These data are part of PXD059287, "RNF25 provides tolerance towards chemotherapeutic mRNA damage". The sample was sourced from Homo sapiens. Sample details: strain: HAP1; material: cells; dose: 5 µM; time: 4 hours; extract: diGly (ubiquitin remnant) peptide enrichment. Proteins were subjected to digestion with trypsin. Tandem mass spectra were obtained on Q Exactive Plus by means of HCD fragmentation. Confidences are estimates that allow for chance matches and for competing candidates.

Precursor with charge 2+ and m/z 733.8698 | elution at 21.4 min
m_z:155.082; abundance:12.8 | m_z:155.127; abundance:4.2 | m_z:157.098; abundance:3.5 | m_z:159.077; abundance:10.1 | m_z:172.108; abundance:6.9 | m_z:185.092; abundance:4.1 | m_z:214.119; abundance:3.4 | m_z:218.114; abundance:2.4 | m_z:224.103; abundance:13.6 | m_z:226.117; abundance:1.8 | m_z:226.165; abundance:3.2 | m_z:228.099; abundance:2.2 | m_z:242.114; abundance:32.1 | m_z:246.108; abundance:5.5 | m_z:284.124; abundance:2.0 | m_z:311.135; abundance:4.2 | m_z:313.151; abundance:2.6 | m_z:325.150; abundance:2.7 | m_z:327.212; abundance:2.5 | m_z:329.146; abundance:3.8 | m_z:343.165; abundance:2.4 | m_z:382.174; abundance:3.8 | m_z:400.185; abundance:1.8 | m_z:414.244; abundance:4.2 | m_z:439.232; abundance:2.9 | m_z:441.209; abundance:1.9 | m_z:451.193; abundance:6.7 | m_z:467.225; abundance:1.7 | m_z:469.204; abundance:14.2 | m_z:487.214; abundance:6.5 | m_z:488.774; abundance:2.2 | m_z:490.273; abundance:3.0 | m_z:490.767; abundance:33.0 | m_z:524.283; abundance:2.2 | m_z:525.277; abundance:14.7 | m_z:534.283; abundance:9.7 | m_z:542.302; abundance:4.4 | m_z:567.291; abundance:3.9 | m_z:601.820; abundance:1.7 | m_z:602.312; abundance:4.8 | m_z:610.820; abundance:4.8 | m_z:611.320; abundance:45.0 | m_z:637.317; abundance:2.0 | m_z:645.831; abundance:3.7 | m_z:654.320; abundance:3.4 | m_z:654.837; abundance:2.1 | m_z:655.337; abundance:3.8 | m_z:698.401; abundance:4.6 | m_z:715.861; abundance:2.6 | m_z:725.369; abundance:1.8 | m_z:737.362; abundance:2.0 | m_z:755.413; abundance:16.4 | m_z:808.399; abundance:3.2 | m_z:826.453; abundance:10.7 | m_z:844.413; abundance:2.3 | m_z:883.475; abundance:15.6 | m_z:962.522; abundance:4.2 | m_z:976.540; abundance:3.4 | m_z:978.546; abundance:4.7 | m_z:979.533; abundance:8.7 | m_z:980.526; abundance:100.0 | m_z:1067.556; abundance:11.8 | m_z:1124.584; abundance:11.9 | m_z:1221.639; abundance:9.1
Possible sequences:
  TGSPGSPGAGGVQSTAK[+8.0142] - 99%
Molecular formula: C53[13C]6H99N17[15N]2O24 | Monoisotopic mass: 1465.7252 Da | Precursor mass error: -0.1 ppm | Matched intensity: 85% | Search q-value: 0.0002 | Protein: Cytoplasmic dynein 1 light intermediate chain 2 (DYNC1LI2, O43237) | Protein's organism: Homo sapiens
Identified fragments:
ion	m/z
int(PG)	155.082
y1	155.127
int(GV)	157.098
b2	159.077
int(SP)	185.092
int(GGV)	214.119
a3	218.114
int(GSP-H2O)	224.103
int(PGA)	226.117
y2	226.165
b3-H2O	228.099
int(GSP)	242.114
b3	246.108
int(SPGA)	313.151
b4-H2O	325.150
y3	327.212
int(SPGS)	329.146
b4	343.165
b5-H2O	382.174
b5	400.185
y4	414.244
int(PGAGGV)	439.232
int(PGSPGA)	467.225
b6-H2O	469.204
b6	487.214
y11^2	490.767
y5-NH3	525.277
y12^2	534.283
y5	542.302
y14-H2O^2	602.312
y14^2	611.320
y15-H2O^2	645.831
y15^2	654.837
y7	698.401
y8	755.413
y9	826.453
y10	883.475
y11-H2O	962.522
y11	980.526
y12	1067.556
y13	1124.584
y14	1221.639